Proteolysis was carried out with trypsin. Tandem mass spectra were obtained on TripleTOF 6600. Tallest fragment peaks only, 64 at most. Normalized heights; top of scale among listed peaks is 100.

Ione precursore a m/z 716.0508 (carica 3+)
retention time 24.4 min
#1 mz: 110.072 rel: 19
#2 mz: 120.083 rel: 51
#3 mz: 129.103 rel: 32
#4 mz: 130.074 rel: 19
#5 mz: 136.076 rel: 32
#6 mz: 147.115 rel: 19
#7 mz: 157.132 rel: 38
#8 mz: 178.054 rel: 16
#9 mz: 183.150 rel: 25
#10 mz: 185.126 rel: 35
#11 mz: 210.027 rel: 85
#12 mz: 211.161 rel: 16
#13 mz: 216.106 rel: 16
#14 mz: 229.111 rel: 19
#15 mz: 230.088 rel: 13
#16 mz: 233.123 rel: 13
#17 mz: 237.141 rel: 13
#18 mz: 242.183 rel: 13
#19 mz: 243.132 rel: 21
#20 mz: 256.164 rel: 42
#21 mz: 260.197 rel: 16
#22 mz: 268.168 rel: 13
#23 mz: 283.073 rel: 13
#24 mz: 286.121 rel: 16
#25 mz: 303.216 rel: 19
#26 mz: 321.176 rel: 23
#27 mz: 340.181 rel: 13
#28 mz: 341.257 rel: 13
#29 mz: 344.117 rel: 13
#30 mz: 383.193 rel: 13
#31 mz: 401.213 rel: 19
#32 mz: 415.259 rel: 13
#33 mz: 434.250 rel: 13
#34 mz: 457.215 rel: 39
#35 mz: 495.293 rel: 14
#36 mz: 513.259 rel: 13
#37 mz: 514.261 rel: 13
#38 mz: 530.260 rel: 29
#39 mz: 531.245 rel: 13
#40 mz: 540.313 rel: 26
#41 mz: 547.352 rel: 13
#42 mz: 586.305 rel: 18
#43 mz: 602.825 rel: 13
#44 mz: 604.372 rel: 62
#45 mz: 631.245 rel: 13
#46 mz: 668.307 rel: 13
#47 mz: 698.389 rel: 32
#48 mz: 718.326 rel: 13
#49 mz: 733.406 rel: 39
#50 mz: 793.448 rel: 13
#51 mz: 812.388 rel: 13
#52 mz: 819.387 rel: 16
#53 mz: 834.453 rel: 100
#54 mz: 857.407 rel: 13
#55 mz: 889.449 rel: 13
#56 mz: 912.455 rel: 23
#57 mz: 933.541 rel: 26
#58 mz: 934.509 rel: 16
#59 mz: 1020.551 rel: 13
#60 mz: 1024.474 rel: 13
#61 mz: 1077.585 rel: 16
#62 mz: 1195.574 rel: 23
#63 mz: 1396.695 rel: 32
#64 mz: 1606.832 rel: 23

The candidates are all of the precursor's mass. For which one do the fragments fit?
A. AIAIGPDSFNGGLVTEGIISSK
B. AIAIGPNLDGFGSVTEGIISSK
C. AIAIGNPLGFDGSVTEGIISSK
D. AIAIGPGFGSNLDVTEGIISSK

It is C, AIAIGNPLGFDGSVTEGIISSK. The counts of b and y ions that match are 10 for A, 13 for B, 15 for C and 10 for D.

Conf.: very high
Peak labels:
* 147.115 = y1+
* 321.176 = y3+
* 547.352 = y5+
* 604.372 = y6+
* 733.406 = y7+
* 834.453 = y8+
* 933.541 = y9+
* 1020.551 = y10+
* 1077.585 = y11+
* 1396.695 = y14+
* 1606.832 = y16+
* 889.449 = y18++
* 185.126 = b2+
* 256.164 = b3+
* 540.313 = b6+
* 129.103 = y1-H2O+
* 157.132 = a2+
* 530.260 = int PLGFD
* 120.083 = imm. F